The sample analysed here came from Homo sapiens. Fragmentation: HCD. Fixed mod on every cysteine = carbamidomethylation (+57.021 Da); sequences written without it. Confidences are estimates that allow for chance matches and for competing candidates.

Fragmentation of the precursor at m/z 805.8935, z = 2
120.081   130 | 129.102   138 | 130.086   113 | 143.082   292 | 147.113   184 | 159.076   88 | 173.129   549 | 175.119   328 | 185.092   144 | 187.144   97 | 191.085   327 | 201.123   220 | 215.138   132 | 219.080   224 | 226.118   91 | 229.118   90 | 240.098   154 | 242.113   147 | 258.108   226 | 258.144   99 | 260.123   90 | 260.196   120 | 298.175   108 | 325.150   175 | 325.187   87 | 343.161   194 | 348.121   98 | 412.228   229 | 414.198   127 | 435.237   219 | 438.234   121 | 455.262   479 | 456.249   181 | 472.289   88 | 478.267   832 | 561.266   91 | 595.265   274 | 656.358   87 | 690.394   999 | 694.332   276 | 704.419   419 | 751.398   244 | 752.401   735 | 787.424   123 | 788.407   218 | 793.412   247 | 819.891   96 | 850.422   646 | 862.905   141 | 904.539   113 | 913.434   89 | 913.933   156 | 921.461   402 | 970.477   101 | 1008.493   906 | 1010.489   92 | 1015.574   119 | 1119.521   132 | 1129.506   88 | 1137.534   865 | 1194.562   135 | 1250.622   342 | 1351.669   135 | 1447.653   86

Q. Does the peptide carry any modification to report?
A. No, there is none to report.

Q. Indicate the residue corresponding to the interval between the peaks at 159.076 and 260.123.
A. Subtraction gives 101.047, which matches the residue mass of threonine (T) (101.048).

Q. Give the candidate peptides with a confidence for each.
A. TGTTLESAGVVCPYR - 99%

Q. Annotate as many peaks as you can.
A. {"b2": 159.076, "y1": 175.119, "b3-H2O": 242.113, "b3": 260.123, "b4-H2O": 343.161, "y3": 435.237, "b5-H2O": 456.249, "y4": 595.265, "y5": 694.332, "y6": 793.412, "y7": 850.422, "y8": 921.461, "y9": 1008.493, "y10-H2O": 1119.521, "y10": 1137.534, "y11": 1250.622, "y12": 1351.669}

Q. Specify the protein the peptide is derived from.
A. DNA polymerase subunit gamma-1 (POLG, P54098), residues 636 to 650.

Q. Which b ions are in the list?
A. b2 and b3.

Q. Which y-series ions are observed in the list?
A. y1, y3, y4, y5, y6, y7, y8, y9, y10, y11 and y12.

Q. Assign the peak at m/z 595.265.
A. m/z 595.265 is assigned as y4, that is, the last 4 residues (CPYR), charge 1+.